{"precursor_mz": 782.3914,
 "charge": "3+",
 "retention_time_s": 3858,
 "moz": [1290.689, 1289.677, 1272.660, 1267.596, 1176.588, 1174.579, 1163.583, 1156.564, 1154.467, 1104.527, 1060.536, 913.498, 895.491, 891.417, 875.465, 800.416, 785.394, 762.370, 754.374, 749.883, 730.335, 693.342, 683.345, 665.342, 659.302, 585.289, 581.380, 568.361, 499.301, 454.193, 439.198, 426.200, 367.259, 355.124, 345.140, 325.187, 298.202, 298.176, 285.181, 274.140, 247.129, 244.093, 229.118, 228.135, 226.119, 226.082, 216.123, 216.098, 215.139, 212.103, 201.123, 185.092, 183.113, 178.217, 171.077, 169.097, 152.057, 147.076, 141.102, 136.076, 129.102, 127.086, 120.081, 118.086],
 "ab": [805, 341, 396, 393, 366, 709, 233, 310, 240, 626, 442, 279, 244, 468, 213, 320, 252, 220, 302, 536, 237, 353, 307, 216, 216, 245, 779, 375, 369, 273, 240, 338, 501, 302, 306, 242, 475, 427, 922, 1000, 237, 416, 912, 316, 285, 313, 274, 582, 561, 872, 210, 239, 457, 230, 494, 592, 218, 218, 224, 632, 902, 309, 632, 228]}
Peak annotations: 118.086 y1 | 247.129 y2 | 800.416 b7 | 913.498 b8 | 1060.536 b9 | 1174.579 b10 | 693.342 b12^2 | 749.883 b13^2 | 229.118 y2-H2O | 355.124 b3-H2O | 454.193 b4-H2O | 895.491 b8-H2O | 1156.564 b10-H2O | 345.140 a3 | 325.187 internal-PNI
Proposed peptide: EENVKTVLM(ox)NPNIASVQTNEV [90%]
Precursor mass error: -2.4 ppm | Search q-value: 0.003 | Protein match: Carbamoyl-phosphate synthase [ammonia], mitochondrial (CPS1, P31327) | Protein positions: 454-474 | Order not shown by the fragments: E1-V7, P11-N12, A14-N19

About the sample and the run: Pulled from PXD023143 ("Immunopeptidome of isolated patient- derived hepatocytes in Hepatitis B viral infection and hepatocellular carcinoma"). The sample originates from Homo sapiens. These peptides were analyzed without prior protease digestion. Fragmentation was carried out by HCD, with Orbitrap Fusion Lumos as the instrument.